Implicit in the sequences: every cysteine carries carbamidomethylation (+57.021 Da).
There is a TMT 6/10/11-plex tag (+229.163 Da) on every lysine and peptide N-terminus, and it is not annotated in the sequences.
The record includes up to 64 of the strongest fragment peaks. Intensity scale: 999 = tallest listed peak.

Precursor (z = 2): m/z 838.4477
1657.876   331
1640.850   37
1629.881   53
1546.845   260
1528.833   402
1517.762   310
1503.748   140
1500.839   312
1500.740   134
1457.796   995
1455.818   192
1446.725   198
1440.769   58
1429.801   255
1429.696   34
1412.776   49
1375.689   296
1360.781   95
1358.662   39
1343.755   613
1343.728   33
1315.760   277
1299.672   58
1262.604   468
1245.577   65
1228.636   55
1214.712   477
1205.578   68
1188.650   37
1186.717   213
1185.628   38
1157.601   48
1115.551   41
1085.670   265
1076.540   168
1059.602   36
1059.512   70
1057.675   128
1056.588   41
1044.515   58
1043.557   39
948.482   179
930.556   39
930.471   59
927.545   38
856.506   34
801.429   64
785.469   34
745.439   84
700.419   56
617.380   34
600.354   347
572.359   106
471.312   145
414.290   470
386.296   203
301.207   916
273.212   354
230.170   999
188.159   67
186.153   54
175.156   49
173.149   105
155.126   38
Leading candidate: AIGEQKEENAE
How sure: 99%
Modified residues: only the fixed ones | Precursor mass error: -1.3 ppm | Bonds covered: 10 of 10 | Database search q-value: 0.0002 | Source protein: Large ribosomal subunit protein uL10 (rplJ, P66048) | Protein positions: 156-166 | Neutral mass: 1674.881 Da
Marked peaks:
230.170: cleaved tag
273.212: a1
301.207: b1
386.296: a2
414.290: b2
471.312: b3
572.359: a4
600.354: b4
930.471: y6-H2O
948.482: y6
1057.675: a6
1059.512: y7-NH3
1076.540: y7
1085.670: b6
1186.717: a7
1205.578: y8
1214.712: b7
1245.577: y9-NH3
1262.604: y9
1315.760: a8
1343.755: b8
1358.662: y10-NH3
1375.689: y10
1429.801: a9
1440.769: b9-NH3
1457.796: b9
1500.839: a10
1528.833: b10

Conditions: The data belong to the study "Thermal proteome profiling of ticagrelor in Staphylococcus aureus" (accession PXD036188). This one is from Staphylococcus aureus. The sample: tmt mix: ticagrelor doses and temperatures (2D thermal proteome profiling). The proteins had been digested by trypsin. MS instrument: Q Exactive.